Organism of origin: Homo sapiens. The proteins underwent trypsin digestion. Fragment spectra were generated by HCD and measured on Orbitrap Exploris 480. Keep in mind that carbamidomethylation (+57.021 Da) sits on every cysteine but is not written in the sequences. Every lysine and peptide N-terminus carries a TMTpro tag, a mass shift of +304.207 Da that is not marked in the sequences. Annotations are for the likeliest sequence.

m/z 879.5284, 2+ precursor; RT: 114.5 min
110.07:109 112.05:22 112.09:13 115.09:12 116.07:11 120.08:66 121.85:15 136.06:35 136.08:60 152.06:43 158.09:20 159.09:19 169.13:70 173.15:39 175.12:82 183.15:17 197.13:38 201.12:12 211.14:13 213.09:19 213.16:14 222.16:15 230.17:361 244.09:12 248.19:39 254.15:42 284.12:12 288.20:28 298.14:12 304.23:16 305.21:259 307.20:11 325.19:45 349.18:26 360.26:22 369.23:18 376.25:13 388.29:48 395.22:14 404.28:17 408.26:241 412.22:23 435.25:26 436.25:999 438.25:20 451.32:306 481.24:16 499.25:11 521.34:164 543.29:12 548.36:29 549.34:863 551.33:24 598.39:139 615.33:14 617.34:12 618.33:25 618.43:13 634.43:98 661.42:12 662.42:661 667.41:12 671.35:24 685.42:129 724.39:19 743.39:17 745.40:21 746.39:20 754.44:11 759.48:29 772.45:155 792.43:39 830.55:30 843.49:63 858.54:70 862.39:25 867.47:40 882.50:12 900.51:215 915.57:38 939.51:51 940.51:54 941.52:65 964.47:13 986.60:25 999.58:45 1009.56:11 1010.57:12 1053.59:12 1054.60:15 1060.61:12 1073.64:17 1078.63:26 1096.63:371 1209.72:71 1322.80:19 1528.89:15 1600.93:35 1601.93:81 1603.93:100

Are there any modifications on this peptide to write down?
No modification to report.

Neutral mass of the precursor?
By the relation M = (m/z − 1.00728) × 2, M is 1757.042 Da.

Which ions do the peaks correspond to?
y1 +K = 451.32; y2 +F = 598.39; y3 +S = 685.42; y4 +S = 772.45; y5 +A = 843.49; y6 +G = 900.51; y7 +V = 999.58; y8 +P = 1096.63; y9 +L = 1209.72; y10 +I = 1322.80; b1 +M = 436.25; b2 +I = 549.34; b3 +L = 662.42; b4 +P = 759.48; b5 +V = 858.54; b6 +G = 915.57; b7 +A = 986.60; b8 +S = 1073.64; y3-H2O = 667.41; y4-H2O = 754.44; y6-H2O = 882.50; y8-H2O = 1078.63; a1 = 408.26; a2 = 521.34; a3 = 634.43; a5 = 830.55; int. PV-CO = 169.13; int. LP-CO = 183.15; int. PV = 197.13; int. LP = 211.14; int. PVG = 254.15; int. PVGA = 325.19; int. PVGAS = 412.22; int. PVGASS = 499.25; imm F = 120.08; intact tag = 305.21

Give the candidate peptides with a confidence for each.
MILPVGASSFK
Conf.: high
Runners-up: none

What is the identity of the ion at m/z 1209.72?
m/z: 1209.72 | Ion: y9 | Description: the last 9 residues (LPVGASSFK), charge 1+

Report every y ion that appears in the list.
y1, y2, y3, y4, y5, y6, y7, y8, y9 and y10.

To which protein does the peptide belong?
Beta-enolase (ENO3, P13929), residues 169 to 179.